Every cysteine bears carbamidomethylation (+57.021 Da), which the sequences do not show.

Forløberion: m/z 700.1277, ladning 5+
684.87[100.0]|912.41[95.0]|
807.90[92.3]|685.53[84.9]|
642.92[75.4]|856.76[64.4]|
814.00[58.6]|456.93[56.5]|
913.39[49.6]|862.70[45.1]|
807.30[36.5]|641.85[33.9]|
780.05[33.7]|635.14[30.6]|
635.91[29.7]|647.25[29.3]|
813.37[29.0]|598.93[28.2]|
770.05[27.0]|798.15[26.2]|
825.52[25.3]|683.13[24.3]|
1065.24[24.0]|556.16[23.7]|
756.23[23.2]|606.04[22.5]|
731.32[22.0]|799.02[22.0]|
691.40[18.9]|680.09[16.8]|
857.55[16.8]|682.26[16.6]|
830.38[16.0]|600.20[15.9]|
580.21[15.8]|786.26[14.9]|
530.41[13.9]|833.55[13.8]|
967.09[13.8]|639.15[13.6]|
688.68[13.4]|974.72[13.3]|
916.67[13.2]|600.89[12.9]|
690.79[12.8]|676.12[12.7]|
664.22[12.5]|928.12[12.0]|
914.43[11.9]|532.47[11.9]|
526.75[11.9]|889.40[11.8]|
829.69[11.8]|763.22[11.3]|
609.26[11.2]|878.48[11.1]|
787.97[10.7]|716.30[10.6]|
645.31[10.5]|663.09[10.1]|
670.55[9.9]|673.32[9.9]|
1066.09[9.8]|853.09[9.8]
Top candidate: RREGDHEFLEVPEAQEDVEATFPVHQPGN[+0.9840]Y [0.70]; RREGDHEFLEVPEAQEDVEATFPVHQ[+0.9840]PGNY [0.15]; something else [0.15]
Species: Homo sapiens
Fragment matches, taking the likeliest candidate:
- y8 2+, 456.93
- b16 3+, 641.85
- b11 2+, 684.87
- y6, 716.30
- b20 3+, 780.05
- b14 2+, 833.55
- b22 3+, 862.70
- y8, 912.41
- y8 isotope, 913.39
- y16 2+, 916.67
- y19 2+, 1065.24

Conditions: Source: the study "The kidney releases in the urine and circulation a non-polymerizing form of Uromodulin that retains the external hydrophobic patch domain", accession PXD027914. The sample originates from Homo sapiens. Sample details: method: Orbitrap Fusion Lumos, chymotrypsin digest, CID. The protein sample was treated with chymotrypsin for digestion. The technique used to fragment the peptides was CID. Expect fragment mass errors of up to 0.5 m/z.